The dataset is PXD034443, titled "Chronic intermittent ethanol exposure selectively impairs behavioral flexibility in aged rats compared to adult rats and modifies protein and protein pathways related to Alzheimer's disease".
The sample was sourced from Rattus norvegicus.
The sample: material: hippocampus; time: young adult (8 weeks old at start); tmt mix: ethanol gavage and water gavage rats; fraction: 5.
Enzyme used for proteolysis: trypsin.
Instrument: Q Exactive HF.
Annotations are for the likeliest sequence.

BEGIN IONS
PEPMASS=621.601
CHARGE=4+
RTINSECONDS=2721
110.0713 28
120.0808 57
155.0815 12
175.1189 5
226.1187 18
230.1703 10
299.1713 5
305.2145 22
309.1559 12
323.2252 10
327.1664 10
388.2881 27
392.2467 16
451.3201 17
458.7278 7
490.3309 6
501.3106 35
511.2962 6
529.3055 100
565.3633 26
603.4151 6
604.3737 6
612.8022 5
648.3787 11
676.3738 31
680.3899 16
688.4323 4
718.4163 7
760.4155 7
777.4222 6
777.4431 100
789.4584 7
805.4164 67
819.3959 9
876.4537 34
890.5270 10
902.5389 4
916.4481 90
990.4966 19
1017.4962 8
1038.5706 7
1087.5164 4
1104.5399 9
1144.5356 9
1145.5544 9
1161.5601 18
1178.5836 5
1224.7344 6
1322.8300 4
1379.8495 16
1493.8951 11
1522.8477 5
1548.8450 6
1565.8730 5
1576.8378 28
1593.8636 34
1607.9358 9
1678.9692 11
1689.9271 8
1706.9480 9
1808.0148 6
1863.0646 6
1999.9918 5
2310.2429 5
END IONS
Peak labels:
* 451.3201 = y1
* 565.3633 = y2
* 680.3899 = y3
* 777.4431 = y4
* 890.5270 = y5
* 1322.8300 = y6
* 1379.8495 = y7
* 1493.8951 = y8
* 1607.9358 = y9
* 1678.9692 = y10
* 1808.0148 = y11
* 392.2467 = b1
* 529.3055 = b2
* 676.3738 = b3
* 805.4164 = b4
* 876.4537 = b5
* 990.4966 = b6
* 1104.5399 = b7
* 1161.5601 = b8
* 1593.8636 = b9
* 1706.9480 = b10
* 760.4155 = y4-NH3
* 511.2962 = b2-H2O
* 1087.5164 = b7-NH3
* 1144.5356 = b8-NH3
* 1576.8378 = b9-NH3
* 1689.9271 = b10-NH3
* 501.3106 = a2
* 648.3787 = a3
* 777.4222 = a4
* 1565.8730 = a9
* 490.3309 = int(GK[TMTpro])
* 603.4151 = int(GK[TMTpro]L)
* 604.3737 = int(NGK[TMTpro])
* 718.4163 = int(NNGK[TMTpro])
* 110.0713 = immonium H
* 120.0808 = immonium F
* 305.2145 = intact tag
Leading candidate: [TMTpro]-SHFEANNGK[TMTpro]LPDNK[TMTpro]
How sure: 99%
PTMs: a TMTpro tag on the N-terminus, a TMTpro tag on K9 and a TMTpro tag on K14; Elemental formula: C91[13C]21H178N24[15N]6O32; Explained intensity: 73%; Bond coverage: 13 of 13; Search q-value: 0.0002; Measured neutral mass: 2482.375 Da